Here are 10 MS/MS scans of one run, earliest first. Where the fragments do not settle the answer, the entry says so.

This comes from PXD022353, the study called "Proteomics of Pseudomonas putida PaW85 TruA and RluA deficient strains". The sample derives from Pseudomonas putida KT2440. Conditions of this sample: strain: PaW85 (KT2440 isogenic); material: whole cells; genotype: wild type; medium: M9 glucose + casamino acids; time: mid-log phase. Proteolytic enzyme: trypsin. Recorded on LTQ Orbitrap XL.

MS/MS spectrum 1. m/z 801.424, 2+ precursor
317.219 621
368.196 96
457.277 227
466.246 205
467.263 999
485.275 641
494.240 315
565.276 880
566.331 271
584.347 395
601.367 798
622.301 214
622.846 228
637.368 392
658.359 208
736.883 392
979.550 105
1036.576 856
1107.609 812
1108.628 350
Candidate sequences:
#1 GVEAHAGPTPMHLRK with an M+1 precursor (confidence 0.90)
Marked peaks: 466.246 a5, 494.240 b5, 565.276 b6, 622.301 b7, 622.846 y11(2+), 658.359 y12(2+), 979.550 y8, 1036.576 y9, 1107.609 y10

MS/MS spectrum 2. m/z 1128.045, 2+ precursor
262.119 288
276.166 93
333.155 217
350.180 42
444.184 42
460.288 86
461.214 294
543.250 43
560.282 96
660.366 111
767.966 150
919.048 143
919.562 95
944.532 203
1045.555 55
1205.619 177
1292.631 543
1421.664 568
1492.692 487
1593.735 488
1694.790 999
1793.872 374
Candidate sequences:
#1 FNAQVTTAESC[Carbamidomethyl]TGGGIAEAITR with an M+1 precursor (confidence 0.99)
Marked peaks: 262.119 b2, 276.166 y2, 333.155 b3, 444.184 b4-NH3, 460.288 y4, 461.214 b4, 543.250 b5-NH3, 560.282 b5, 660.366 y6, 944.532 y10, 1045.555 y11, 1292.631 y13, 1421.664 y14, 1492.692 y15, 1593.735 y16, 1694.790 y17, 1793.872 y18

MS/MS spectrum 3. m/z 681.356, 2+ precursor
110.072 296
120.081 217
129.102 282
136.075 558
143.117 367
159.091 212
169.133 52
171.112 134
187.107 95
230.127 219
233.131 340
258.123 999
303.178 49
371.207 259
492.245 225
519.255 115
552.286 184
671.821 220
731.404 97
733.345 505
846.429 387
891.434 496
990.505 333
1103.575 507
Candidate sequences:
#1 WAIVC[Carbamidomethyl]AASQGLGK with an M+1 precursor (confidence 0.90)
Marked peaks: 129.102 y1-H2O, 143.117 internal-GL-CO, 159.091 imm W, 171.112 internal-GL, 187.107 y2-NH3, 230.127 a2, 258.123 b2, 371.207 b3, 731.404 y8, 891.434 y9, 990.505 y10

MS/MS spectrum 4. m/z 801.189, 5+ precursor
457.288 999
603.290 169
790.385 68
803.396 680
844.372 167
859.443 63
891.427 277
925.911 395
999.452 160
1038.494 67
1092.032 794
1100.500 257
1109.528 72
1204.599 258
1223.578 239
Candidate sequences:
#1 RLGNEGYTFANVNGVPQPNDEDHTVDIMFVVDPGKR with an M+1 precursor (confidence 0.25)
#2 RLGNEGYTFANVN[Deamidated]GVPQPNDEDHTVDIMFVVDPGKR (confidence 0.25)
#3 RLGNEGYTFANVNGVPQPN[Deamidated]DEDHTVDIMFVVDPGKR (confidence 0.05)
The 1 Da shift has two readings: isotope or deamidation.
Marked peaks under the best match: 457.288 y4, 603.290 b11-H2O(2+), 790.385 b7, 891.427 b8, 1038.494 b9, 1109.528 b10, 1223.578 b11

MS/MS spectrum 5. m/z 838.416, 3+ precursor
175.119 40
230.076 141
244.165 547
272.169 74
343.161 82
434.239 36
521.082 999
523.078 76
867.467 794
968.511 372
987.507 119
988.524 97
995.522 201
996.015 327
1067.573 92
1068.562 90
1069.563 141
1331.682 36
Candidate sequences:
#1 STAQLQGIDEIEC[Carbamidomethyl]VTPDLNGVPR with an M+1 precursor (confidence 0.60)
Marked peaks: 175.119 y1, 272.169 y2, 343.161 internal-DLN, 434.239 y8(2+), 867.467 y8, 968.511 y9, 1067.573 y10

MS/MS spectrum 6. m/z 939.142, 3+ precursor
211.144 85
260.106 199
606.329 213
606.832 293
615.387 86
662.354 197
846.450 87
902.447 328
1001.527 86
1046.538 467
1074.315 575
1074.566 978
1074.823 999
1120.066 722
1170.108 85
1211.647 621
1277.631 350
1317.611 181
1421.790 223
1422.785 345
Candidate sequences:
#1 QGAAIEFSGSSQPMPLPLVGQSQPVMR with an M+3 precursor (confidence 0.55)
Marked peaks: 606.329 y11(2+), 606.832 y11(2+) isotope, 902.447 y8, 1001.527 y9, 1211.647 y11, 1421.790 y13, 1422.785 y13 isotope

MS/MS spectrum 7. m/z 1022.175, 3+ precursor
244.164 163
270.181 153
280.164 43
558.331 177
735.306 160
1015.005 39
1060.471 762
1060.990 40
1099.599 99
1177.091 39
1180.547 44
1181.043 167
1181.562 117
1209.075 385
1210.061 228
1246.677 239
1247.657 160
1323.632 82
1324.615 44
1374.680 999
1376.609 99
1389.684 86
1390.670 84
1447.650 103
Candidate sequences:
#1 LAEQLASASGLPVTYIATSQPLDGEMNER with an M+3 precursor (confidence 0.55)
#2 LAEQ[Deamidated]LASASGLPVTYIATSQPLDGEMNER with an M+2 precursor (confidence 0.05)
The 1 Da shift has two readings: isotope or deamidation.
Marked peaks under the best match: 735.306 y6, 1060.471 y9, 1210.061 y23-NH3(2+), 1374.680 y26(2+), 1376.609 y12, 1447.650 y13

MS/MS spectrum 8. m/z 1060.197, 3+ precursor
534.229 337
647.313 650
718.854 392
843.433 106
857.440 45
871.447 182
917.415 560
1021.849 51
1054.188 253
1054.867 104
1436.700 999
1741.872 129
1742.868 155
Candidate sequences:
#1 DRFDIPVKDADLENLPFFKPEEGSAEAK with an M+1 precursor (confidence 0.60)
Marked peaks: 534.229 b4, 647.313 b5, 718.854 y13(2+), 843.433 b7, 871.447 b15(2+), 917.415 y9, 1054.188 prec-NH3(3+), 1436.700 y13, 1741.872 b15, 1742.868 b15 isotope

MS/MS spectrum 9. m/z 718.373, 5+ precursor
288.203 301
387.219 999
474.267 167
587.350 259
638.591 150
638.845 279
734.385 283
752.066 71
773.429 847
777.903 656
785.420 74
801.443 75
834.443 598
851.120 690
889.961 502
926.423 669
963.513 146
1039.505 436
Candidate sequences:
#1 EAVRESLLDEQEGADVLMVKPAGAYLDVIADIR with an M+2 precursor (confidence 0.40)
#2 EAVRESLLDEQ[Deamidated]EGADVLMVKPAGAYLDVIADIR with an M+1 precursor (confidence 0.20)
The 1 Da shift has two readings: isotope or deamidation.
Marked peaks under the best match: 288.203 y2, 474.267 y4, 587.350 y5, 638.845 y12(2+), 785.420 b7, 801.443 y7

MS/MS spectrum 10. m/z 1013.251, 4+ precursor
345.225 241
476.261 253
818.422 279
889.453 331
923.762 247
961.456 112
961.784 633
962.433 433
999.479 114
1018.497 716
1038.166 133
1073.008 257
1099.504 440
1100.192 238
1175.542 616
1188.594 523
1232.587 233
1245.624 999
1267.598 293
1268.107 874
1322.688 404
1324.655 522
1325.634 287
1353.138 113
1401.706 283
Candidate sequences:
#1 GVAYPDTC[Carbamidomethyl]VGTDSHTPHVDALGVIAIGVGGLEAENVMLGR with an M+2 precursor (confidence 0.90)
Marked peaks: 345.225 y3, 476.261 y4, 818.422 y7, 889.453 y8, 1018.497 y9, 1175.542 b23(2+), 1188.594 y11, 1245.624 y12, 1267.598 b25(2+), 1268.107 b25(2+) isotope, 1401.706 y14